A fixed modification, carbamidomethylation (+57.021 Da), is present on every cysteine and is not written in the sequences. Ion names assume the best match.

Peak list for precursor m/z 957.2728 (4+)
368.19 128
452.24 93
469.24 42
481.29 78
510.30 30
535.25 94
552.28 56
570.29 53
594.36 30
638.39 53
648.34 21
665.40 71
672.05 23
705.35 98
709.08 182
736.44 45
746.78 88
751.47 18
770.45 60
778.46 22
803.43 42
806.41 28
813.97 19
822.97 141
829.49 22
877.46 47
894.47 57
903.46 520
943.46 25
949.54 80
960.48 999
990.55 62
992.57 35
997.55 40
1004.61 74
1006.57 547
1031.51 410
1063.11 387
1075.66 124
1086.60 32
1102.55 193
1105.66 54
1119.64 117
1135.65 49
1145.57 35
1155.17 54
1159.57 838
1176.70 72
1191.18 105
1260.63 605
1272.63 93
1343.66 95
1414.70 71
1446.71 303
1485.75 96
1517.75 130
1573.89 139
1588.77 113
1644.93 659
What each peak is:
y(5): 535.25
y(6): 648.34
y(7): 705.35
y(8): 806.41
y(9): 903.46
y(10): 960.48
y(11): 1031.51
y(12): 1102.55
y(13): 1159.57
y(14): 1260.63
y(15): 1446.71
y(16): 1517.75
y(17): 1588.77
b(5): 469.24
b(6): 570.29
b(9): 894.47
b(11): 1135.65
b(15): 1573.89
b(16): 1644.93
b(16)^2: 822.97
b(19)^2: 949.54
b(20)^2: 1006.57
b(21)^2: 1063.11
b(22)^2: 1119.64
b(23)^2: 1155.17
y(10)-NH3: 943.46
b(6)-H2O: 552.28
b(15)-H2O^2: 778.46
b(16)-H2O^2: 813.97
b(20)-H2O^2: 997.55
int. PGVN: 368.19
int. PDLIA: 510.30
int. PGVNIL: 594.36
Best hit: GPNSITPNILKPDLIAPGVNILAAWTGAAGPTGLASDSR, probability 99%
Theoretical neutral mass: 3825.0425 Da
Share of listed intensity explained: 80%
Neutral mass: 3825.062 Da
Residues whose order the peaks leave open: G1-I5, P7-I9, L10-K11, P12-I15, P17-V19, A35-R39

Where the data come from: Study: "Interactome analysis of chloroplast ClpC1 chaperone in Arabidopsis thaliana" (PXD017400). Species of origin: Arabidopsis thaliana. The sample: material: rosette leaf, StrepTactin affinity eluate. Enzyme: trypsin. MS used: Q Exactive.